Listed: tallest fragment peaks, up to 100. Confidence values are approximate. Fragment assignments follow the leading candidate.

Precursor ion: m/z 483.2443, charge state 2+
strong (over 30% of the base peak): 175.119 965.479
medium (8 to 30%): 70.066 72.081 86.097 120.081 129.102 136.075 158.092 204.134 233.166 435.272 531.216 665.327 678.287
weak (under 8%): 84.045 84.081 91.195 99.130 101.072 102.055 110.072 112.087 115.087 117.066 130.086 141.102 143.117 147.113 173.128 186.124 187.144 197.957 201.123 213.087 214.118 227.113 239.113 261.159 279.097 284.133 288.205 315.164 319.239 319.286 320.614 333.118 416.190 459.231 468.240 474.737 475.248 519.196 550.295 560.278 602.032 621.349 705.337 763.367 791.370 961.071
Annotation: 86.097 is Imm-L/I, 112.087 is Imm-R-NH3, 117.066 is a1, 120.081 is Imm-F, 158.092 is y1-NH3, 175.119 is y1, 233.166 is internal FL-CO, 261.159 is internal FL, 284.133 is b2-NH3, 288.205 is y2, 416.190 is b3, 435.272 is y3, 474.737 is parent-NH3^2, 531.216 is b4, 550.295 is y4, 665.327 is y5, 678.287 is b5, 791.370 is b6, 965.479 is parent
Likeliest peptide: (cam)-SRDDFLR [60%]; else anything else [40%]

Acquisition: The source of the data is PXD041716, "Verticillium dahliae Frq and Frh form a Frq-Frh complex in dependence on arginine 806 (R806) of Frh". The sample analysed here came from Verticillium dahliae JR2. Recorded for this sample: strain: JR2; material: mycelium; medium: simulated xylem medium; time: 2 days; extract: GFP pull-down eluate. Cleavage enzyme: trypsin. Data acquired on Q Exactive HF. Processing: isotope clusters collapsed and converted to charge 1; other peaks left as measured.